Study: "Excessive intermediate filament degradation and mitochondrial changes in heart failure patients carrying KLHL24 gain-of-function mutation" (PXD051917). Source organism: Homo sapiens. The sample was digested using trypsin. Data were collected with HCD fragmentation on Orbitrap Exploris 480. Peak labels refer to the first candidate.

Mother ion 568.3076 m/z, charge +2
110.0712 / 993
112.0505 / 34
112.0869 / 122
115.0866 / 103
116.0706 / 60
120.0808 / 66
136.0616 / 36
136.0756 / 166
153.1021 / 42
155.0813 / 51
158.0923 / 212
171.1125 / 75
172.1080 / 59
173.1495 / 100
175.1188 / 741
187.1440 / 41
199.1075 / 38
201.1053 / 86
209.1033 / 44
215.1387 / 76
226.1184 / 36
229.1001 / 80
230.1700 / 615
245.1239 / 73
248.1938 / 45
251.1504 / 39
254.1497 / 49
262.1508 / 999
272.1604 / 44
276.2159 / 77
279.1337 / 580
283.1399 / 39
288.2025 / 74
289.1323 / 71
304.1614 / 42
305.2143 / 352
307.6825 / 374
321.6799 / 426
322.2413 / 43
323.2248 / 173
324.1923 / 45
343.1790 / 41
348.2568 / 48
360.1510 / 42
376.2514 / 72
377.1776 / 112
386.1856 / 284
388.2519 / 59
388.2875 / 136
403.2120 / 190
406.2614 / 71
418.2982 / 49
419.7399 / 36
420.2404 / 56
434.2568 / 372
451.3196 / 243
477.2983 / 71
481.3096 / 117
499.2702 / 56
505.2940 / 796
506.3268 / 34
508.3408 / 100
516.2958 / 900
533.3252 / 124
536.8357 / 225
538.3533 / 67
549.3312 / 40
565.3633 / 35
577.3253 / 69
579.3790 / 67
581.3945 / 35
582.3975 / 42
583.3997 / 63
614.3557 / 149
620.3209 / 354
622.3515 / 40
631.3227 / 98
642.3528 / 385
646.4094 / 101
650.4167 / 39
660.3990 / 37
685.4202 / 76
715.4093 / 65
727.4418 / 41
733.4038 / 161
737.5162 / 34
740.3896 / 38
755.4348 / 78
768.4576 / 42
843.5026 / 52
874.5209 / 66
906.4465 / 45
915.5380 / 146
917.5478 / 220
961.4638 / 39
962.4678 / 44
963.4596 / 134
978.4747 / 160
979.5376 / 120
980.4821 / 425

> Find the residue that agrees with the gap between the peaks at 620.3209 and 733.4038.
The residue mass of leucine or isoleucine (L/I) is 113.0841, which matches the gap of 113.0829.

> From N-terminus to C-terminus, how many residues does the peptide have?
7 residues long.

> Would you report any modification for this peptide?
Yes, the peptide is modified: a TMTpro tag on the N-terminus.

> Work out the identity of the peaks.
112.0869 is immonium R-NH3, 158.0923 is y1-NH3, 175.1188 is y1, 289.1323 is y2-NH3, 305.2143 is cleaved tag, 348.2568 is a1, 376.2514 is b1, 386.1856 is y3-NH3, 403.2120 is y3, 477.2983 is a2, 499.2702 is y4-NH3, 505.2940 is b2, 516.2958 is y4, 620.3209 is b3, 631.3227 is y5, 733.4038 is b4

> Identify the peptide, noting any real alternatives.
(+304.21)-AEDLPMR, probable, 90%